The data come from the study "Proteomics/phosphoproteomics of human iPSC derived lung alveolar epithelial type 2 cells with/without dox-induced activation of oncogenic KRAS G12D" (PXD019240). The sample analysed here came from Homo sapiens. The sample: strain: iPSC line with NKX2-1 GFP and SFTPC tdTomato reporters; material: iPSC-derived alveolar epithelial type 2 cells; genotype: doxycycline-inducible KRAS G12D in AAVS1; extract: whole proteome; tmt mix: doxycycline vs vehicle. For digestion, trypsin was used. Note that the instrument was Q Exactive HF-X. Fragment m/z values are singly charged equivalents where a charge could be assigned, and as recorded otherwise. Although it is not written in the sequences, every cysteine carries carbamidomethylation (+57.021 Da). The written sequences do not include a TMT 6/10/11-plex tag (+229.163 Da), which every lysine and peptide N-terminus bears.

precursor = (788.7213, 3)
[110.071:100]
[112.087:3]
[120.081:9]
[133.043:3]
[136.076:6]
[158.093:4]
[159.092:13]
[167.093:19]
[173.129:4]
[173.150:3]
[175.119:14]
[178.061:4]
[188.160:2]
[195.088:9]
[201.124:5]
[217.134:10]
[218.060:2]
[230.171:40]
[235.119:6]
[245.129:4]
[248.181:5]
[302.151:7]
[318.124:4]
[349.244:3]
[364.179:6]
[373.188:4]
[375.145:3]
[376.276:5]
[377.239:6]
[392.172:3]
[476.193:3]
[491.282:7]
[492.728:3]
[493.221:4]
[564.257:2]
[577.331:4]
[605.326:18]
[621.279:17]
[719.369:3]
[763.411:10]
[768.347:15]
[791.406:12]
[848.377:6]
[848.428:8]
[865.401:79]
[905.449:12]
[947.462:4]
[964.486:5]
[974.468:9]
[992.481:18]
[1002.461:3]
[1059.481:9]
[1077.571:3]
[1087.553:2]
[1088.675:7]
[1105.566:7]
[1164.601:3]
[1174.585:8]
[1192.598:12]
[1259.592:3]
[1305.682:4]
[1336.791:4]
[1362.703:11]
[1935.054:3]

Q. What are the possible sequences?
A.
#1 FNNWGGSLSLGHPFGATGCR, probability 0.99

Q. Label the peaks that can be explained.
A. immonium H at 110.071; immonium R-NH3 at 112.087; immonium F at 120.081; immonium C(cam) at 133.043; y1-NH3 at 158.093; immonium W at 159.092; int(GH-CO) at 167.093; int(SL-CO) at 173.129; y1 at 175.119; int(GH) at 195.088; int(SL) at 201.124; int(PF-CO) at 217.134; int(GC) at 218.060; cleaved tag at 230.171; int(HP) at 235.119; int(PF) at 245.129; int(PFG) at 302.151; y2-NH3 at 318.124; a1 at 349.244; int(PFGA) at 373.188; y3-NH3 at 375.145; b1 at 377.239; y3 at 392.172; y4-NH3 at 476.193; b2 at 491.282; y9-H2O^2+ at 492.728; y4 at 493.221; y5 at 564.257; a3 at 577.331; b3 at 605.326; y6 at 621.279; a4 at 763.411; y7 at 768.347; b4 at 791.406; y8-NH3 at 848.377; b5 at 848.428; y8 at 865.401; b6 at 905.449; a7 at 964.486; b7-H2O at 974.468; b7 at 992.481; y9 at 1002.461; y10 at 1059.481; a8 at 1077.571; b8-H2O at 1087.553; b8 at 1105.566; a9 at 1164.601; b9-H2O at 1174.585; b9 at 1192.598; y12 at 1259.592; b10 at 1305.682; b11 at 1362.703

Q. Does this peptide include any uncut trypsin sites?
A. Zero.

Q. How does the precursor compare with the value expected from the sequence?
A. The m/z calculates to 788.7217, so the error is -0.5 ppm.

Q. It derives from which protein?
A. Trifunctional enzyme subunit beta, mitochondrial (HADHB, P55084), residues 417 to 436.

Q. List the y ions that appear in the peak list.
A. y1, y3, y4, y5, y6, y7, y8, y9, y10 and y12.